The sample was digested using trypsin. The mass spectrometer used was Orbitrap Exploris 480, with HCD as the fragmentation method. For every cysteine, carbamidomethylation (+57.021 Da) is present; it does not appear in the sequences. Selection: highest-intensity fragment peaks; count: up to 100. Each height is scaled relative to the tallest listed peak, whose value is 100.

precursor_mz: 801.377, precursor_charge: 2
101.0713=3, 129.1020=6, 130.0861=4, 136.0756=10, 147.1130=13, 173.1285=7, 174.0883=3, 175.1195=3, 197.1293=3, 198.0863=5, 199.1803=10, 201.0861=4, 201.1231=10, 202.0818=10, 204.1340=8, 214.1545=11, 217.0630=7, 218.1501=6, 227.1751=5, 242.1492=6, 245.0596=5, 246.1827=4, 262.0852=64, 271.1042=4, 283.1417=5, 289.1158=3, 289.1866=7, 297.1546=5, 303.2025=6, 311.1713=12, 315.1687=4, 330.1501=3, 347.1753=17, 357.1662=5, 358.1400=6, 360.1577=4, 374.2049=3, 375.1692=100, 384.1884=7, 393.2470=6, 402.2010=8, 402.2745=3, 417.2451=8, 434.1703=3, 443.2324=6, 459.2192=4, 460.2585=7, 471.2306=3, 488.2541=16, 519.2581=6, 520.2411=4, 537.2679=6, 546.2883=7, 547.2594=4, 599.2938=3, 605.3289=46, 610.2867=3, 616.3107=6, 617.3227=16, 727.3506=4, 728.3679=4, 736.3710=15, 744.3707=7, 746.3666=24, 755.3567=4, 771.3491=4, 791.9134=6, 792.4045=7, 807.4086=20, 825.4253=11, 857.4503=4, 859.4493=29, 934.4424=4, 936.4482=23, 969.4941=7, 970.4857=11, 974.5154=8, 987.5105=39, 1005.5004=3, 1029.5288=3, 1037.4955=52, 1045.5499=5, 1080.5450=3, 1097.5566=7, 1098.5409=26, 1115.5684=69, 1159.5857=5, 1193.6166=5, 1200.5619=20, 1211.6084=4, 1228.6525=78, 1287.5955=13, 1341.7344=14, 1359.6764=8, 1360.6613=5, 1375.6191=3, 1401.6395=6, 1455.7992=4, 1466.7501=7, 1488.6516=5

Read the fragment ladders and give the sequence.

A neutral mass of 1600.739 Da follows from the precursor at m/z 801.377 with charge 2+.

In the y series, reading runs from the C-terminus and begins at water plus a proton (19.018):
y1 147.1130: +128.0952 = K
y2 246.1827: +99.0697 = V
y3 393.2470: +147.0643 = F
y5 605.3289: +212.0819 = maybe D + P; order not shown
y6 736.3710: +131.0421 = M
y7 807.4086: +71.0376 = A
y8 936.4482: +129.0396 = E
y9 1037.4955: +101.0473 = T
y10 1200.5619: +163.0664 = Y
y11 1287.5955: +87.0336 = S
y12 1401.6395: +114.0440 = N
y13 1488.6516: +87.0121 = S
MH+ - last y ion: 113.10 = L/I

Reading the b ions from the N-terminus, with a proton (1.007) as the start:
b2 201.1231: +200.1158 = maybe L/I + S, or T + V; order not shown
b3 315.1687: +114.0456 = N
b4 402.2010: +87.0323 = S

Partial sequence: LSNSYTEAM[212.0819 Da]FVK. Leu and Ile weigh the same, so both are written L.

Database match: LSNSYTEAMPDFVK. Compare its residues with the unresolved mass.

Gap 212.0819 -> PD (212.080)
The whole peptide comes to 1600.744 Da, against 1600.739 measured.

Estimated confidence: near certain, 99%
Peak identities: 129.1020 [y1-H2O] | 130.0861 [y1-NH3] | 136.0756 [imm. Y] | 147.1130 [y1] | 173.1285 [a2] | 201.1231 [b2] | 246.1827 [y2] | 271.1042 [SNS-H2O internal] | 289.1158 [SNS internal] | 297.1546 [b3-H2O] | 315.1687 [b3] | 360.1577 [PDF internal] | 374.2049 [a4] | 384.1884 [b4-H2O] | 393.2470 [y3] | 402.2010 [b4] | 519.2581 [y9 2+] | 547.2594 [b5-H2O] | 605.3289 [y5] | 736.3710 [y6] | 807.4086 [y7] | 936.4482 [y8] | 1037.4955 [y9] | 1200.5619 [y10] | 1287.5955 [y11] | 1401.6395 [y12] | 1488.6516 [y13]
Further peaks fit a co-eluting peptide: M(ox)NIIQQLEAEQAAK, 2+, precursor 801.91. Ions: 218.1501 [y2] | 262.0852 [b2] | 289.1866 [y3] | 375.1692 [b3] | 417.2451 [y4] | 488.2541 [b4] | 546.2883 [y5] | 616.3107 [b5] | 617.3227 [y6] | 744.3707 [b6] | 746.3666 [y7] | 857.4503 [b7] | 859.4493 [y8] | 987.5105 [y9] | 1115.5684 [y10] | 1228.6525 [y11] | 1341.7344 [y12]